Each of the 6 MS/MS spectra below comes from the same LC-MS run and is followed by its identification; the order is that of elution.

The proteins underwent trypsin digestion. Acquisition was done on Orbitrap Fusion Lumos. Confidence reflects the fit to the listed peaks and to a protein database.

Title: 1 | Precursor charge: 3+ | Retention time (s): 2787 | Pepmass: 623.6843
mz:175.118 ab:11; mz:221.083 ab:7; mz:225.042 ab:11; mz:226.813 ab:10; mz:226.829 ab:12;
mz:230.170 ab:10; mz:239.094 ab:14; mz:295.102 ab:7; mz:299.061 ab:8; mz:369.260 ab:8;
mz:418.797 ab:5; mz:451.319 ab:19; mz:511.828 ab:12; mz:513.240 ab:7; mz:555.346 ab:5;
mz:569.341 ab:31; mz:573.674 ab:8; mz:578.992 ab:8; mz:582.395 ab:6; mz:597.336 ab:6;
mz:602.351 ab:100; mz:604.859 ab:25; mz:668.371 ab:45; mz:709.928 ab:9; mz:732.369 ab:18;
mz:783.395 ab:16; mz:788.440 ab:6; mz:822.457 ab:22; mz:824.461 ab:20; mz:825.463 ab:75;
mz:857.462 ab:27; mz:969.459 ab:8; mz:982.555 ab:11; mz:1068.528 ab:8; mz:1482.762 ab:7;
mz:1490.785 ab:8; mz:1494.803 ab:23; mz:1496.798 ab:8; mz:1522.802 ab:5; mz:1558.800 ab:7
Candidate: [+304.2071]-K[+304.2071]VADDAPLM[+15.9949]ER
Chance of being right: 99%
Other possibilities: none
Mods: a TMTpro tag on the N-terminus, a TMTpro tag on K1 and oxidation on M9
Ions assigned: 175.12 y1, 732.37 y6, 369.26 b1^2, 418.80 b2^2, 511.83 b4^2, 569.34 b5^2, 604.86 b6^2, 709.93 b8^2, 597.34 y5-CH4SO, 668.37 y6-CH4SO, 783.40 y7-CH4SO, 969.46 y9-CH4SO, 1068.53 y10-CH4SO, 602.35 precursor-CH4SO^3

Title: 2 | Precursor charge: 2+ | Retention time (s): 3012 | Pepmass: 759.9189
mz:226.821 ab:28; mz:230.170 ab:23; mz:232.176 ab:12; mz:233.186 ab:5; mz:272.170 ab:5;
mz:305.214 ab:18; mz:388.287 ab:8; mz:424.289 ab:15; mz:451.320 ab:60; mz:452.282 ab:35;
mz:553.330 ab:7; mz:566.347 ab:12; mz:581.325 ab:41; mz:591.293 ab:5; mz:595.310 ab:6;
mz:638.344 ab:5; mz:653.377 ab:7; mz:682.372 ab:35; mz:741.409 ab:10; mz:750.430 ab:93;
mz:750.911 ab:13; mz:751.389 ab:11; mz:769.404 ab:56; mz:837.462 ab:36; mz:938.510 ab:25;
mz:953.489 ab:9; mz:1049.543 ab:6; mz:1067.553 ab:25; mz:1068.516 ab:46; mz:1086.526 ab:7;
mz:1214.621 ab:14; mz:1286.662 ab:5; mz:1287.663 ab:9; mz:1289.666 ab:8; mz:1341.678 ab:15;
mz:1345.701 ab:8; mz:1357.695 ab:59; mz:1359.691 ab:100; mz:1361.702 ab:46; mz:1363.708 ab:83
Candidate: [+304.2071]-FETSPSDK[+304.2071]
Chance of being right: 99%
Other possibilities: none
Mods: a TMTpro tag on the N-terminus and a TMTpro tag on K8
Ions assigned: 451.32 y1, 566.35 y2, 653.38 y3, 750.43 y4, 837.46 y5, 938.51 y6, 1067.55 y7, 452.28 b1, 581.33 b2, 682.37 b3, 769.40 b4, 953.49 b6, 1068.52 b7, 1049.54 y7-H2O, 751.39 b4-H2O, 424.29 a1, 553.33 a2, 741.41 a4, 750.91 precursor-H2O^2, 305.21 intact tag

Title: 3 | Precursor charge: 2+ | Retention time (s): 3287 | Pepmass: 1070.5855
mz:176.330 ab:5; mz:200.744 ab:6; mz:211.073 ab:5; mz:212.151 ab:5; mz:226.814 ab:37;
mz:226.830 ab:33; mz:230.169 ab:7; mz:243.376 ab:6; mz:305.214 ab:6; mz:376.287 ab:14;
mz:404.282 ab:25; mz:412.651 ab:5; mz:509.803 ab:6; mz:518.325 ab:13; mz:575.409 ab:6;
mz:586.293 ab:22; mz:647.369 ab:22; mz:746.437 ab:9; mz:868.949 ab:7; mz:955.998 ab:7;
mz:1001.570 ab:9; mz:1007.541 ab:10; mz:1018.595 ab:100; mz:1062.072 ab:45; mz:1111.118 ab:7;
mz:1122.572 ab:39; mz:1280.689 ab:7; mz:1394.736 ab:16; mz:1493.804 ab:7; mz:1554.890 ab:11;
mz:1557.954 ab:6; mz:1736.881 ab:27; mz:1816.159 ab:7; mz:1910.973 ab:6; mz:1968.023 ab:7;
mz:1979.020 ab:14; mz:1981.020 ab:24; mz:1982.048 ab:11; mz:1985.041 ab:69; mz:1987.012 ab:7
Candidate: [+304.2071]-VNEVNFDK[+304.2071]PENAR
Chance of being right: 99%
Other possibilities: none
Mods: a TMTpro tag on the N-terminus and a TMTpro tag on K8
Ions assigned: 586.29 y5, 1018.60 y6, 509.80 y6^2, 1280.69 y8, 1394.74 y9, 1493.80 y10, 1736.88 y12, 868.95 y12^2, 404.28 b1, 518.33 b2, 647.37 b3, 746.44 b4, 1007.54 b6, 1122.57 b7, 1554.89 b8, 1001.57 y6-NH3, 376.29 a1, 1062.07 precursor-NH3^2, 305.21 intact tag

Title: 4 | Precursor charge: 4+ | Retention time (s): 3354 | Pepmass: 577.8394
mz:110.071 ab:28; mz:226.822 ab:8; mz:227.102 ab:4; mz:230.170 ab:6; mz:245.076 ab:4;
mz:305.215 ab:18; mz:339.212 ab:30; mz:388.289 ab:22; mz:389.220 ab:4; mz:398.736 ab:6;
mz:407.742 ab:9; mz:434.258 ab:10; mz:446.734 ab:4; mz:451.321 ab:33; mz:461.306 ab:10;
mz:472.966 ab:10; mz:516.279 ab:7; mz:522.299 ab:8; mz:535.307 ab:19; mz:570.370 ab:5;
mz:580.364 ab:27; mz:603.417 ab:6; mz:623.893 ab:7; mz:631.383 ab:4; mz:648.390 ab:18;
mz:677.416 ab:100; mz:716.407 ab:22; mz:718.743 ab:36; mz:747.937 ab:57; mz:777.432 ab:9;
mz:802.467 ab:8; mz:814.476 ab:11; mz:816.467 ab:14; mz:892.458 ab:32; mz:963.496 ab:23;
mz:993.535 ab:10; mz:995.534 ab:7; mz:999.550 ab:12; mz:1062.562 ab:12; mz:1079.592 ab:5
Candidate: [+304.2071]-ETLEDAVK[+304.2071]HPEK[+304.2071]
Chance of being right: 99%
Other possibilities: none
Mods: a TMTpro tag on the N-terminus, a TMTpro tag on K8 and a TMTpro tag on K12
Ions assigned: 451.32 y1, 580.36 y2, 677.42 y3, 339.21 y3^2, 814.48 y4, 407.74 y4^2, 623.89 y5^2, 472.97 y7^3, 434.26 b1, 535.31 b2, 648.39 b3, 777.43 b4, 892.46 b5, 963.50 b6, 1062.56 b7, 747.94 b8^2, 816.47 b9^2, 398.74 y4-H2O^2, 227.10 int(PE), 245.08 int(ED), 570.37 int(K[+304.2071]H), 603.42 int(AVK[+304.2071]), 110.07 Imm-H, 305.22 intact tag

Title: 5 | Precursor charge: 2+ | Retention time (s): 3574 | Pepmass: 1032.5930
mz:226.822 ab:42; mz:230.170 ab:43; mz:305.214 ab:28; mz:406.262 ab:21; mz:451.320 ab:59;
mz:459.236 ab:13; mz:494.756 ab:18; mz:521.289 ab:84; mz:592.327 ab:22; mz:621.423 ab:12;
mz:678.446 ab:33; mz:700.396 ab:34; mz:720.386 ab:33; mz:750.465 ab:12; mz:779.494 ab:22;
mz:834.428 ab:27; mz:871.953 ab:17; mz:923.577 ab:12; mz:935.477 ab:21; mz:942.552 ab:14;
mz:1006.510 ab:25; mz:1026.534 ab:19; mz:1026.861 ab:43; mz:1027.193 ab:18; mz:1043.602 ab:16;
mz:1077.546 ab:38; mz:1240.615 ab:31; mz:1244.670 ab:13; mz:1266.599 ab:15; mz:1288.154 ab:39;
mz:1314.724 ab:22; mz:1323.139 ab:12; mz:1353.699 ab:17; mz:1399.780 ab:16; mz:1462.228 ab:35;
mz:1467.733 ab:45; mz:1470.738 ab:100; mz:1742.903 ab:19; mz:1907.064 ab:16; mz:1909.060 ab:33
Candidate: [+304.2071]-AK[+304.2071]DFEDAVEK[+304.2071]
Chance of being right: 90%
Other possibilities: none
Mods: a TMTpro tag on the N-terminus, a TMTpro tag on K2 and a TMTpro tag on K10
Ions assigned: 451.32 y1, 750.47 y4, 923.58 b3, 1314.72 b6, 305.21 intact tag
Another precursor seems to contribute: [+304.2071]-TDAQNTAAYIGNGDRAETYTGGLK[+304.2071] (3+), giving 521.29 b2, 592.33 b3, 621.42 y3, 678.45 y4, 720.39 b4, 779.49 y5, 834.43 b5, 935.48 b6, 942.55 y6, 1006.51 b7, 1043.60 y7, 1077.55 b8, 1240.62 b9, 1353.70 b10, 1399.78 y10, 1742.90 y14

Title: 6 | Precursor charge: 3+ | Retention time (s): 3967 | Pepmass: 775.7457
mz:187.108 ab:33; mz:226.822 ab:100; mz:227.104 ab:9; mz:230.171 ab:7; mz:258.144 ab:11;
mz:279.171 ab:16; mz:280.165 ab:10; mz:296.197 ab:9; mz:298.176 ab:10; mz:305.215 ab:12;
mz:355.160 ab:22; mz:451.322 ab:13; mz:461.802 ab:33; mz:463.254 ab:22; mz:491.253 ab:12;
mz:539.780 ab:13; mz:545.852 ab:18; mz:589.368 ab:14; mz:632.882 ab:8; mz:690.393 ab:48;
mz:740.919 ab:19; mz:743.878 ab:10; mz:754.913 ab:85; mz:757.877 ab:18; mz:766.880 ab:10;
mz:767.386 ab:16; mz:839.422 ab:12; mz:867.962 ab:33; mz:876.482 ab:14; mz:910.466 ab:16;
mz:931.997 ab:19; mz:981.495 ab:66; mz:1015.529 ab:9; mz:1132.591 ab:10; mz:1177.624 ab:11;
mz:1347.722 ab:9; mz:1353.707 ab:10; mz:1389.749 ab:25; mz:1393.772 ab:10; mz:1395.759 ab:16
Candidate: [+304.2071]-ANK[+304.2071]PASSDEPEQPSLF
Chance of being right: 99%
Other possibilities: none
Mods: a TMTpro tag on the N-terminus and a TMTpro tag on K3
Ions assigned: 279.17 y2, 463.25 y4, 461.80 b3^2, 545.85 b5^2, 589.37 b6^2, 632.88 b7^2, 690.39 b8^2, 754.91 b9^2, 867.96 b11^2, 932.00 b12^2, 1015.53 b14-NH3^2, 280.17 int(PSL-H2O), 298.18 int(PSL), 355.16 int(PEQ), 305.22 intact tag